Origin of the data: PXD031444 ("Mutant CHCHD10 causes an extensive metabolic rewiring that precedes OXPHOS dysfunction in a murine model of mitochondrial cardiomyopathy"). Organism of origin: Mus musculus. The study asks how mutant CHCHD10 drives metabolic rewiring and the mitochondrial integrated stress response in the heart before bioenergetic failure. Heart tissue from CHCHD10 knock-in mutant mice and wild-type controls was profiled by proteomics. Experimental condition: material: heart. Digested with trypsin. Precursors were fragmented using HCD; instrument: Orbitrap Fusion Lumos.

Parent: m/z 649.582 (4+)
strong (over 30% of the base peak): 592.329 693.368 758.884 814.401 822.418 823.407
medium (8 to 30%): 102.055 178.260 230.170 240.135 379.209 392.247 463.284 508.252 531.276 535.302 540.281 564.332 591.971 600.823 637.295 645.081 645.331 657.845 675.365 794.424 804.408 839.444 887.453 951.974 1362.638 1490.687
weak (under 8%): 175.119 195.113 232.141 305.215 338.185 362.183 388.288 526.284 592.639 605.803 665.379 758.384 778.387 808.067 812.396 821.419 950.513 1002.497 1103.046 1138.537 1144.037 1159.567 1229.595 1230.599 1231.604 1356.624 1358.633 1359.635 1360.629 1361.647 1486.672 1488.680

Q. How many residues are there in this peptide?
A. The peptide is 17 residues long.

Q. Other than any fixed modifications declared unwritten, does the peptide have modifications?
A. Yes: a TMTpro tag on K6 and a TMTpro tag on K12.

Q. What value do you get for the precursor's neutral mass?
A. Mass (neutral) 2594.299 Da, computed as (m/z − 1.00728) × 4.

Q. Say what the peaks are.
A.
y1 175.119
y2 232.141
y3 379.209
y4 508.252
y5 637.295
y6++ 535.302
y7++ 600.823
y8++ 657.845
y9++ 693.368
y10++ 758.884
y11++ 823.407
b6 950.513
b7++ 540.281
b8++ 605.803
y3-NH3 362.183
y11-H2O++ 814.401
b7-H2O++ 531.276
precursor-H2O++++ 645.081
precursor-NH3++++ 645.331
immonium E 102.055
whole tag 305.215

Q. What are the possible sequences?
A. SAETEK[TMTpro]EMANMK[TMTpro]EEFGR (99%)

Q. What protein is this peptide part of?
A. Myosin-6 (Myh6, Q02566), residues 844 to 860.

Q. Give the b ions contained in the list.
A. b6, b7 and b8.